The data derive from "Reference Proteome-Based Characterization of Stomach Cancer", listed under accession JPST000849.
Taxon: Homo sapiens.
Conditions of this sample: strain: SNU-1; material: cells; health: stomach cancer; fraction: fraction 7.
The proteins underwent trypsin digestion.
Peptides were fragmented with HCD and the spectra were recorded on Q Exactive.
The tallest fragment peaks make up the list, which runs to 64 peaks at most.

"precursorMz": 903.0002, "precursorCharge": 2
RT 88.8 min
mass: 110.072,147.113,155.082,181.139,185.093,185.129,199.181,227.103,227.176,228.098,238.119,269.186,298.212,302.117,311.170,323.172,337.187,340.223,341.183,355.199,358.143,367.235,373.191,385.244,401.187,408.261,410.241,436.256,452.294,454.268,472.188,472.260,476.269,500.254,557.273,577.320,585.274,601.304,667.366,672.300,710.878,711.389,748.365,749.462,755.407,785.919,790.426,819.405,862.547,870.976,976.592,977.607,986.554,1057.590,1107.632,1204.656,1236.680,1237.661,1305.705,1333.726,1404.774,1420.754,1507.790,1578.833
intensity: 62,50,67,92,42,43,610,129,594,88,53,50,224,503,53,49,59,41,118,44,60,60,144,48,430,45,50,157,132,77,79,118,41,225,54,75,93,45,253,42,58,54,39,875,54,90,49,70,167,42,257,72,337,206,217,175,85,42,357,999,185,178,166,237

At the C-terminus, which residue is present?
Arginine (R)

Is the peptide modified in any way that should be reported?
Yes. Mods: a heavy SILAC label on R17.

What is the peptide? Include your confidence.
#1 IIASSPEMNLPTVSALR[+6.0201] | secure

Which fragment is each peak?
181.139 -> y1, 452.294 -> y4, 749.462 -> y7, 862.547 -> y8, 976.592 -> y9, 1107.632 -> y10, 1236.680 -> y11, 1333.726 -> y12, 667.366 -> y12++, 1420.754 -> y13, 710.878 -> y13++, 1507.790 -> y14, 1578.833 -> y15, 227.176 -> b2, 298.212 -> b3, 385.244 -> b4, 367.235 -> b4-H2O, 454.268 -> b5-H2O, 199.181 -> a2, 185.093 -> internal-SP, 185.129 -> internal-IA, 227.103 -> internal-PE, 358.143 -> internal-PEM, 472.188 -> internal-PEMN, 585.274 -> internal-PEMNL

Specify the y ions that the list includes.
y1, y4, y7, y8, y9, y10, y11, y12, y13, y14 and y15.

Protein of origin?
Pyrroline-5-carboxylate reductase 2 (PYCR2, Q96C36), residues 30 to 46.